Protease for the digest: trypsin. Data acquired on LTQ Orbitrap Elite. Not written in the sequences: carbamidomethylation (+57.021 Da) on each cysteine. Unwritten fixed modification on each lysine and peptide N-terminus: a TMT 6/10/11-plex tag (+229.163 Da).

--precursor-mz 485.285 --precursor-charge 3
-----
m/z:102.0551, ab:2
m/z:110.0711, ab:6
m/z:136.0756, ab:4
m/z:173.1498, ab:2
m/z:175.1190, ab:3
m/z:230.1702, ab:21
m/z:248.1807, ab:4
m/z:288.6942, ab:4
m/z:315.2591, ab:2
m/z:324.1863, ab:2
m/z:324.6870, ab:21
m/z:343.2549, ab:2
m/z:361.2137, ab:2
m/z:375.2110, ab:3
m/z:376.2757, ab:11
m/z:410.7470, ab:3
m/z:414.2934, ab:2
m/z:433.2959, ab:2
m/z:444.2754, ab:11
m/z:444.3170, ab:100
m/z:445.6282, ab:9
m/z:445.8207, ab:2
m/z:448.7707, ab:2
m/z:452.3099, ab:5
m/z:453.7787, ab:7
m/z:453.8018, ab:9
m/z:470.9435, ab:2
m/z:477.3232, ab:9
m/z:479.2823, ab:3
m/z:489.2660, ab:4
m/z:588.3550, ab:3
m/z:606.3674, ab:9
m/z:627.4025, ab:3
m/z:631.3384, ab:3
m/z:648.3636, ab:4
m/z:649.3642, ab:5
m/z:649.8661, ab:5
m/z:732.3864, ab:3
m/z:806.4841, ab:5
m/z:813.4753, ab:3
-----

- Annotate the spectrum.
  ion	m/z
y1	376.2757
y2	477.3232
y3	606.3674
y5	806.4841
b3	648.3636
b3 2+	324.6870
b4 2+	375.2110
b6 2+	489.2660
y3-H2O	588.3550
b3-NH3	631.3384
b4-NH3	732.3864
precursor-H2O 3+	479.2823
E immonium	102.0551
tag ion	230.1702

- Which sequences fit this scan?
  RFDTVETK
Assignment confidence: very high

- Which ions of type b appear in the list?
  b3, b4 and b6.